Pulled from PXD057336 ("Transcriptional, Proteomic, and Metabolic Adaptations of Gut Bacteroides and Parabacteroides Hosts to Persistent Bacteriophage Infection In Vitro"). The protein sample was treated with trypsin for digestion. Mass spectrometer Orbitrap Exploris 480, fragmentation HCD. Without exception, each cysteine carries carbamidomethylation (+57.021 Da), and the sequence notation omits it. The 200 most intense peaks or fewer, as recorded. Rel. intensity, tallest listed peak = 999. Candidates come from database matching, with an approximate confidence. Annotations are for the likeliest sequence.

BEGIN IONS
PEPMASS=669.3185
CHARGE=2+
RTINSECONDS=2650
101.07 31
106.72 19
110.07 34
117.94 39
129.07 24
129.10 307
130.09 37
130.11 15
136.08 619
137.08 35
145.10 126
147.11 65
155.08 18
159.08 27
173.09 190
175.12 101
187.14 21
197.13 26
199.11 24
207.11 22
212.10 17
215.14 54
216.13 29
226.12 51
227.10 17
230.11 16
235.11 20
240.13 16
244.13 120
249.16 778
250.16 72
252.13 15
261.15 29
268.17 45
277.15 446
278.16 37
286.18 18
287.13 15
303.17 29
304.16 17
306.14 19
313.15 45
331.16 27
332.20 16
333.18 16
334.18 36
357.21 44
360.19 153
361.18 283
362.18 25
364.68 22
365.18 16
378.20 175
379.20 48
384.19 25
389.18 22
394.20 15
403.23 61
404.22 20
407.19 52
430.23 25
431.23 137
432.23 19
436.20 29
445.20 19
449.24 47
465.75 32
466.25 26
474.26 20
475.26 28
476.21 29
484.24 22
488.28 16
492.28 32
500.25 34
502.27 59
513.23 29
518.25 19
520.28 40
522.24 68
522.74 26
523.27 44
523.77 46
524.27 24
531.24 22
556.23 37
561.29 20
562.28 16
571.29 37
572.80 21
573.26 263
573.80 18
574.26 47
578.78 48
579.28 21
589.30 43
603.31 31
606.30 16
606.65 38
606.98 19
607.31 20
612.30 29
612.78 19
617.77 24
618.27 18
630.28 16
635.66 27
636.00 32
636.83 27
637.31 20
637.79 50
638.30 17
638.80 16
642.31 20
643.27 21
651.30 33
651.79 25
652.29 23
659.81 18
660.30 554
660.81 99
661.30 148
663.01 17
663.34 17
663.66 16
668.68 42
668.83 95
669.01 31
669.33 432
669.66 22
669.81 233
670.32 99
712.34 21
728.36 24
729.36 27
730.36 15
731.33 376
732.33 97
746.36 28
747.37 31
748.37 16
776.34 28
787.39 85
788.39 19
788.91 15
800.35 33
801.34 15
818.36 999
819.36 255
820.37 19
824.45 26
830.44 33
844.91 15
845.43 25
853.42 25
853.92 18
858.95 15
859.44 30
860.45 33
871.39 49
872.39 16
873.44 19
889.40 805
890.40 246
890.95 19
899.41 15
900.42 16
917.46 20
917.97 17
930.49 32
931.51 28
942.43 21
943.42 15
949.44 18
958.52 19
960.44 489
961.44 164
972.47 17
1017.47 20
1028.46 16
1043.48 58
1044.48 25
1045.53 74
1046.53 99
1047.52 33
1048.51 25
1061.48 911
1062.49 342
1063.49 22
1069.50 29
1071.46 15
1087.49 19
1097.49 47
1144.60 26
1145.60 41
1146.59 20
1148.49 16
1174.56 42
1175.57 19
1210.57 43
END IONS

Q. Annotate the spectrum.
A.
mz,ion
136.08,Imm-Y
137.08,Imm-Y M+1
145.10,internal TA-CO
155.08,internal TA-H2O
159.08,internal AS
173.09,internal TA
175.12,y1
187.14,internal LT-CO
197.13,internal LT-H2O
212.10,internal AAS-H2O
215.14,internal LT
226.12,internal TAA-H2O
230.11,internal AAS
244.13,internal TAA
249.16,a2
250.16,a2 M+1
268.17,internal LTA-H2O
277.15,b2
278.16,b2 M+1
286.18,internal LTA
287.13,y2-NH3
304.16,y2
331.16,internal TAAS
357.21,internal LTAA
360.19,b3-H2O
361.18,y3
378.20,b3
431.23,b4-H2O
432.23,b4-H2O M+1
436.20,y9-H2O++
445.20,y9++
449.24,b4
476.21,y4
492.28,a5
502.27,b5-H2O
520.28,b5
522.24,y11-H2O++
522.74,y11-H2O++ M+1
531.24,y11++
556.23,y5-NH3
573.26,y5
574.26,y5 M+1
578.78,y12-H2O++
579.28,y12-H2O++ M+1
589.30,b6-H2O
607.31,b6
660.30,y6
660.81,precursor-NH3++
661.30,y6 M+1
731.33,y7
732.33,y7 M+1
747.37,b8-H2O
748.37,b8-H2O M+1
800.35,y8-H2O
818.36,y8
819.36,y8 M+1
820.37,y8 M+2
871.39,y9-H2O
872.39,y9-H2O M+1
889.40,y9
890.40,y9 M+1
942.43,y10-H2O
960.44,y10
961.44,y10 M+1
1043.48,y11-H2O
1044.48,y11-H2O M+1
1061.48,y11
1062.49,y11 M+1
1063.49,y11 M+2
1174.56,y12
1175.57,y12 M+1

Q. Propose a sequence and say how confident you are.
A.
#1 YLTAASASPDGER - 99%

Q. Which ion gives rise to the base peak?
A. The signal at m/z 818.36 is annotated y8: the last 8 residues (SASPDGER), charge 1+.

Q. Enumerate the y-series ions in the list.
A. y1, y2, y3, y4, y5, y6, y7, y8, y9, y10, y11 and y12.

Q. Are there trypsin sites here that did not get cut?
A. None.

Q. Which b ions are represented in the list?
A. b2, b3, b4, b5 and b6.